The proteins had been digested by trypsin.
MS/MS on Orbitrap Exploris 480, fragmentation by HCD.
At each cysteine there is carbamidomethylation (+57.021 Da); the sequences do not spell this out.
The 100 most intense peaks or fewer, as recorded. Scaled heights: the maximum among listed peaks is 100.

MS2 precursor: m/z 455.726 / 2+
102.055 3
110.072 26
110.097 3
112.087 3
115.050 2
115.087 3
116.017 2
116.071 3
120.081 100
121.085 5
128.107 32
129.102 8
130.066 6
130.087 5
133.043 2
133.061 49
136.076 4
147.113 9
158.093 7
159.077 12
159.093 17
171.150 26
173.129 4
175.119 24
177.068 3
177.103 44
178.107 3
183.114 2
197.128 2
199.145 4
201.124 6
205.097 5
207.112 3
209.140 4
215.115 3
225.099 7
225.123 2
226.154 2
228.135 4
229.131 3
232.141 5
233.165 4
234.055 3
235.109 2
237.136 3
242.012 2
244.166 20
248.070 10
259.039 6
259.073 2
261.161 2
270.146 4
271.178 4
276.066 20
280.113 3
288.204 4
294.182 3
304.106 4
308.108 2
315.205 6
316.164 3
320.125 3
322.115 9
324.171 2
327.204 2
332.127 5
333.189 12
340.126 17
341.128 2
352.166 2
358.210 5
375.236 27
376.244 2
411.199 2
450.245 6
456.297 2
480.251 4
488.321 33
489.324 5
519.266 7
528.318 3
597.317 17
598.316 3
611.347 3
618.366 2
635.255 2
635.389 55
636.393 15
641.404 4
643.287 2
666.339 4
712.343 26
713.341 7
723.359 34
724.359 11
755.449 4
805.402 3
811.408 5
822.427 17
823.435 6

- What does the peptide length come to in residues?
  Number of residues: 7.

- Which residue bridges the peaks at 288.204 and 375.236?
  They sit 87.032 apart, and that matches serine (S) (residue mass 87.032).

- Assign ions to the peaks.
  175.119 (y1 +R), 288.204 (y2 +L), 375.236 (y3 +S), 488.321 (y4 +I), 635.389 (y5 +F), 276.066 (b2 +DC), 158.093 (y1-NH3), 271.178 (y2-NH3), 358.210 (y3-NH3), 618.366 (y5-NH3), 248.070 (a2), 112.087 (imm. R-NH3), 120.081 (imm. F), 133.043 (imm. C(cam)), 121.085 (imm. F iso1), 489.324 (y4 iso1), 636.393 (y5 iso1)

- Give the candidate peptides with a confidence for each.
  DCFISLR - 99%
Likely interfering peptide: GFDSHVGFWTGR, 3+, precursor 455.88. Ions: 205.097 (b2), 232.141 (y2), 320.125 (b3), 333.189 (y3), 519.266 (y4), 643.287 (b6), 666.339 (y5), 723.359 (y6), 822.427 (y7)